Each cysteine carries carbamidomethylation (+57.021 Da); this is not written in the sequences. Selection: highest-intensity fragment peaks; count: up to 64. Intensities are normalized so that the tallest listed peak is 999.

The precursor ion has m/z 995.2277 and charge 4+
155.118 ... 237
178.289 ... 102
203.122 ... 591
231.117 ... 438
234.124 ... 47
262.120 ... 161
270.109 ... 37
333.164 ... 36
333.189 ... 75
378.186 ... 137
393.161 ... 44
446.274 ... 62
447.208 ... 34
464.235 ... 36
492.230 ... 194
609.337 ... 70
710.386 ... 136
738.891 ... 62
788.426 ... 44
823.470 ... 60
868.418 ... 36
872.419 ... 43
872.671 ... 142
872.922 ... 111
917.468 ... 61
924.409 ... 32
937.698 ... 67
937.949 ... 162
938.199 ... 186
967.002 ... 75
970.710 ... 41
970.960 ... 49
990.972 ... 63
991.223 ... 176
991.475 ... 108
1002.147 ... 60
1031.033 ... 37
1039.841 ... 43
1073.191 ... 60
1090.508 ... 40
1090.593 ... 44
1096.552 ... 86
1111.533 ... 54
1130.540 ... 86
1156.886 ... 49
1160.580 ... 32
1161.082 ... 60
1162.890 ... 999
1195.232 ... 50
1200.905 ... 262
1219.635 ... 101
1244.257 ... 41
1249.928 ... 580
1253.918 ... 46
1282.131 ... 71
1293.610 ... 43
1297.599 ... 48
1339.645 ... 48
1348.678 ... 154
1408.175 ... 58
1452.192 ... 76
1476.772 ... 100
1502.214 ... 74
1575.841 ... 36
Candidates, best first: {"VMFNPGDTITSHDGWQMQVEEVKEEN[Ammonia-loss]GLLTYIGTR": 0.70}
Neutral mass: 3976.882 Da
What each peak is:
155.118 ... 237 "unassigned"
178.289 ... 102 "unassigned"
203.122 ... 591 "a(2)"
231.117 ... 438 "b(2)"
234.124 ... 47 "FN-CO internal"
262.120 ... 161 "FN internal"
270.109 ... 37 "PGD internal"
333.164 ... 36 "unassigned"
333.189 ... 75 "y(3)"
378.186 ... 137 "b(3)"
393.161 ... 44 "MFN internal"
446.274 ... 62 "y(4)"
447.208 ... 34 "unassigned"
464.235 ... 36 "a(4)"
492.230 ... 194 "b(4)"
609.337 ... 70 "y(5)"
710.386 ... 136 "y(6)"
738.891 ... 62 "y(13)^2"
788.426 ... 44 "y(14)^2"
823.470 ... 60 "y(7)"
868.418 ... 36 "unassigned"
872.419 ... 43 "unassigned"
872.671 ... 142 "unassigned"
872.922 ... 111 "unassigned"
917.468 ... 61 "y(16)^2"
924.409 ... 32 "unassigned"
937.698 ... 67 "y(33)^4"
937.949 ... 162 "y(33)^4+i"
938.199 ... 186 "y(33)^4+2i"
967.002 ... 75 "y(17)^2"
970.710 ... 41 "unassigned"
970.960 ... 49 "unassigned"
990.972 ... 63 "precursor-NH3^4"
991.223 ... 176 "precursor-NH3^4+i"
991.475 ... 108 "precursor-NH3^4+2i"
1002.147 ... 60 "unassigned"
1031.033 ... 37 "y(18)^2"
1039.841 ... 43 "unassigned"
1073.191 ... 60 "y(28)^3"
1090.508 ... 40 "unassigned"
1090.593 ... 44 "y(10)"
1096.552 ... 86 "y(19)^2"
1111.533 ... 54 "y(29)^3"
1130.540 ... 86 "y(30)^3"
1156.886 ... 49 "unassigned"
1160.580 ... 32 "y(20)^2"
1161.082 ... 60 "y(20)^2+i"
1162.890 ... 999 "y(31)^3"
1195.232 ... 50 "unassigned"
1200.905 ... 262 "y(32)^3"
1219.635 ... 101 "y(11)"
1244.257 ... 41 "unassigned"
1249.928 ... 580 "y(33)^3"
1253.918 ... 46 "unassigned"
1282.131 ... 71 "y(22)^2"
1293.610 ... 43 "y(34)^3"
1297.599 ... 48 "unassigned"
1339.645 ... 48 "y(23)^2"
1348.678 ... 154 "y(12)"
1408.175 ... 58 "y(24)^2"
1452.192 ... 76 "unassigned"
1476.772 ... 100 "y(13)"
1502.214 ... 74 "y(26)^2"
1575.841 ... 36 "y(14)"

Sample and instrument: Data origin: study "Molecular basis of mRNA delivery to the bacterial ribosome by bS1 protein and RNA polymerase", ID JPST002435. The material is from Escherichia coli. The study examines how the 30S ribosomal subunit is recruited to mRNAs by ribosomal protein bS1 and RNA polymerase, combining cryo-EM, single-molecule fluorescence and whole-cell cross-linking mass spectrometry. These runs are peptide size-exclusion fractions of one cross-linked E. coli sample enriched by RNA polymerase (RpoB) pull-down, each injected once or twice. Sample conditions: fraction: peptide SEC fraction 5. The enzyme used for digestion was trypsin. The spectra come from Orbitrap Fusion Lumos, and fragmentation was by HCD.